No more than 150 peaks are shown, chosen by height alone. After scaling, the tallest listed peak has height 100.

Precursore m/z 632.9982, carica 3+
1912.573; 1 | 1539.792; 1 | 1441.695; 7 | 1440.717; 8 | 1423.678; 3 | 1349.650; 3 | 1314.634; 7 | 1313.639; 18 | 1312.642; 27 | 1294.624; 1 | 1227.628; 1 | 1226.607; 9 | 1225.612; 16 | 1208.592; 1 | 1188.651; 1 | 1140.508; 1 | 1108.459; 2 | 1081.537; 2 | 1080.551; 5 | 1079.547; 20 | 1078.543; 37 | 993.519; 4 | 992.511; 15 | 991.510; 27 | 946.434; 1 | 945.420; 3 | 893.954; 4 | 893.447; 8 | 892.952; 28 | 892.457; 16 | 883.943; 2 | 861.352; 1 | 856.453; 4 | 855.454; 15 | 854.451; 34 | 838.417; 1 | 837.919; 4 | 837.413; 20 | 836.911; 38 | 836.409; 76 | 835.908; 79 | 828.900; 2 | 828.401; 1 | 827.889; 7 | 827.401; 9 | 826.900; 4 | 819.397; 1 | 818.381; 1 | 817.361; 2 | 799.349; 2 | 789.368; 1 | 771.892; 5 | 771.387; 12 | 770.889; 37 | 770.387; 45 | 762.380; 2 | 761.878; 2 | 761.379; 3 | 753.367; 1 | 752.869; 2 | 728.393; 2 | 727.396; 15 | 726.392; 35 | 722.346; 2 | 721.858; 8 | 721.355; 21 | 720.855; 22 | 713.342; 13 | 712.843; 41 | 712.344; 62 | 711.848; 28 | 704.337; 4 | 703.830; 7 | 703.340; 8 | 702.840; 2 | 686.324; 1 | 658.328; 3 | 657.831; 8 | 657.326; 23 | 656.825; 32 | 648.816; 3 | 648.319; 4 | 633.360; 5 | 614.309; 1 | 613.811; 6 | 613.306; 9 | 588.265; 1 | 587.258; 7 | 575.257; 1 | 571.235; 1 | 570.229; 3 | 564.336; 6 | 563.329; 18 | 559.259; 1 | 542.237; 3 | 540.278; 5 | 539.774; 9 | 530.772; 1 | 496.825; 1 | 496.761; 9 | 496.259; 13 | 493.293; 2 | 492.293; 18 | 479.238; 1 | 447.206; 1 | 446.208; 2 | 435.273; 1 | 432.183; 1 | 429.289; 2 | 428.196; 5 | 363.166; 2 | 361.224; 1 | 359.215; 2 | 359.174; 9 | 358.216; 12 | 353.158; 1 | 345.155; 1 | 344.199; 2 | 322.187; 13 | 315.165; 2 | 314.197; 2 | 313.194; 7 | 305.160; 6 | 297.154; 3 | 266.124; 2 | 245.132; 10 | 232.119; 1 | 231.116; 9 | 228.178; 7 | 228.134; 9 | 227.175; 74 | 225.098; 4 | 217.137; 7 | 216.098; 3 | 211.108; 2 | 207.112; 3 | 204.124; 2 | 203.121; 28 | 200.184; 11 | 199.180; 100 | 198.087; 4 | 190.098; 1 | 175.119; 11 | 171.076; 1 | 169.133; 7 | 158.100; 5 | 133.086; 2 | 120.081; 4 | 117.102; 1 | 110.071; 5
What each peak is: 175.119 [y1] | 322.187 [y2] | 435.273 [y3] | 492.293 [y4] | 563.329 [y5] | 726.392 [y6] | 854.451 [y7] | 991.510 [y8] | 496.259 [y8^2] | 1078.543 [y9] | 539.774 [y9^2] | 1225.612 [y10] | 613.306 [y10^2] | 1312.642 [y11] | 656.825 [y11^2] | 720.855 [y12^2] | 770.387 [y13^2] | 835.908 [y14^2] | 892.457 [y15^2] | 227.175 [b2] | 358.216 [b3] | 305.160 [y2-NH3] | 530.772 [y9-H2O^2] | 1208.592 [y10-NH3] | 1294.624 [y11-H2O] | 1423.678 [y12-NH3] | 711.848 [y12-H2O^2] | 712.344 [y12-NH3^2] | 761.379 [y13-H2O^2] | 826.900 [y14-H2O^2] | 827.401 [y14-NH3^2] | 883.943 [y15-NH3^2] | 199.180 [a2] | 198.087 [internal QS-H2O] | 203.121 [internal MV-CO] | 216.098 [internal QS] | 217.137 [internal LM-CO] | 225.098 [internal SH] | 228.134 [internal VQ] | 231.116 [internal MV] | 245.132 [internal LM] | 266.124 [internal HQ] | 297.154 [internal VQS-H2O] | 315.165 [internal VQS] | 344.199 [internal LMV] | 345.155 [internal QSF-H2O] | 353.158 [internal SHQ] | 359.174 [internal MVQ] | 363.166 [internal QSF] | 446.208 [internal MVQS] | 110.071 [H immonium] | 120.081 [F immonium] | 200.184 [a2+i] | 204.124 [internal MV-CO+i] | 228.178 [b2+i] | 232.119 [internal MV+i] | 493.293 [y4+i] | 496.761 [y8^2+i] | 540.278 [y9^2+i] | 564.336 [y5+i] | 613.811 [y10^2+i] | 614.309 [y10^2+2i] | 657.326 [y11^2+i] | 657.831 [y11^2+2i] | 658.328 [y11^2+3i] | 712.843 [y12-NH3^2+i] | 713.342 [y12-NH3^2+2i] | 721.355 [y12^2+i] | 721.858 [y12^2+2i] | 727.396 [y6+i] | 728.393 [y6+2i] | 761.878 [y13-H2O^2+i] | 762.380 [y13-H2O^2+2i] | 770.889 [y13^2+i] | 771.387 [y13^2+2i] | 771.892 [y13^2+3i] | 836.409 [y14^2+i] | 836.911 [y14^2+2i] | 837.413 [y14^2+3i] | 855.454 [y7+i] | 856.453 [y7+2i] | 892.952 [y15^2+i] | 893.447 [y15^2+2i] | 893.954 [y15^2+3i] | 992.511 [y8+i] | 993.519 [y8+2i] | 1079.547 [y9+i] | 1080.551 [y9+2i] | 1226.607 [y10+i] | 1313.639 [y11+i] | 1314.634 [y11+2i]
Best match: ILMVQSFSHQYAGIFR (near certain, 99%)
Modifications: none; Monoisotopic mass: 1895.9716 Da; Precursor error: +0.6 ppm; Bonds covered: 15 of 15; Protein: Calpain-13 (CAPN13, Q6MZZ7); Position in protein: 112-127; Organism: Homo sapiens; Order taken from the database: none

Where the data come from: The sample was obtained from Homo sapiens. Peptides were produced with trypsin as the protease. Ions fragmented via HCD.